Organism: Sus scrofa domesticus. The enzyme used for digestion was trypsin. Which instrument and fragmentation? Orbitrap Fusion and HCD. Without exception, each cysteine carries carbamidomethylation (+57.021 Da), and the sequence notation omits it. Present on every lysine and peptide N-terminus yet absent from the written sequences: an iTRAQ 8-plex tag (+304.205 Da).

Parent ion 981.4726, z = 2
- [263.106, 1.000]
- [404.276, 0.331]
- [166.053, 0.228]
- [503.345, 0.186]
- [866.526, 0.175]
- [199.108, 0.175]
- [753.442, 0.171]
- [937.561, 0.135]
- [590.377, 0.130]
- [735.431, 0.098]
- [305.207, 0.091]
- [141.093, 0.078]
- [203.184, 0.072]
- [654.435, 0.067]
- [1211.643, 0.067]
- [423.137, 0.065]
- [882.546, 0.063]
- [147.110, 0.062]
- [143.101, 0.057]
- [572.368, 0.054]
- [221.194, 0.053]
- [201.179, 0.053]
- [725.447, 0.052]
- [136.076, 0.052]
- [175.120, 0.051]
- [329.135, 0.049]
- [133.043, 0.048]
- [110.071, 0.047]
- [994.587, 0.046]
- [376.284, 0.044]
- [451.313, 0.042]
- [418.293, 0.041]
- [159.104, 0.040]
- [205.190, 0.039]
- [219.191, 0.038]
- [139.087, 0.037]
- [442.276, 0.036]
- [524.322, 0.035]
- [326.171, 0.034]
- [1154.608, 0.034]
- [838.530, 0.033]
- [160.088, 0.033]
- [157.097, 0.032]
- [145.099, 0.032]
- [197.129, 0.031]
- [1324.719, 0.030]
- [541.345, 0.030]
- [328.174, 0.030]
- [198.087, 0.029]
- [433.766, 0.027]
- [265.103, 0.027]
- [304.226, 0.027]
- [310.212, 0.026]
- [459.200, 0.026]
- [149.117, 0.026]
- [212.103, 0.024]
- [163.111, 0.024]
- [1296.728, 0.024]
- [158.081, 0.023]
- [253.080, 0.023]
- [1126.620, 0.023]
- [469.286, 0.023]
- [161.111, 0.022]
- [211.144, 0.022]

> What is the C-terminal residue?
The residue is methionine (M).

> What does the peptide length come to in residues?
Residue count: 15.

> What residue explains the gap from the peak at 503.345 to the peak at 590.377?
The residue mass of serine (S) is 87.032, which matches the gap of 87.032.

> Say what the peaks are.
166.05 y1 +M[Oxidation] | 263.11 y2 +P | 423.14 y3 +C | 404.28 b1 +V | 503.35 b2 +V | 590.38 b3 +S | 753.44 b4 +Y | 866.53 b5 +L | 937.56 b6 +A | 994.59 b7 +G | 1154.61 b8 +C | 1211.64 b9 +G | 1324.72 b10 +L | 199.11 y2-CH4SO | 572.37 b3-H2O | 735.43 b4-H2O | 376.28 a1 | 725.45 a4 | 838.53 a5 | 1126.62 a8 | 1296.73 a10 | 459.20 int(CGLQ) | 133.04 imm. C(cam) | 136.08 imm. Y

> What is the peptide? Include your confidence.
VVSYLAGCGLQSCPM[Oxidation] - 90% or VVSYLAGCGLQSCP[Oxidation]M - 5%
Positional isomers that this scan does not fully resolve.

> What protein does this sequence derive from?
Ryanodine receptor 1 (RYR1, P16960), residues 2299 to 2313; the same sequence is also encoded elsewhere (other genes: 11).

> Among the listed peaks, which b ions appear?
b1, b2, b3, b4, b5, b6, b7, b8, b9 and b10.

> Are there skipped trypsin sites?
Missed cleavages: none.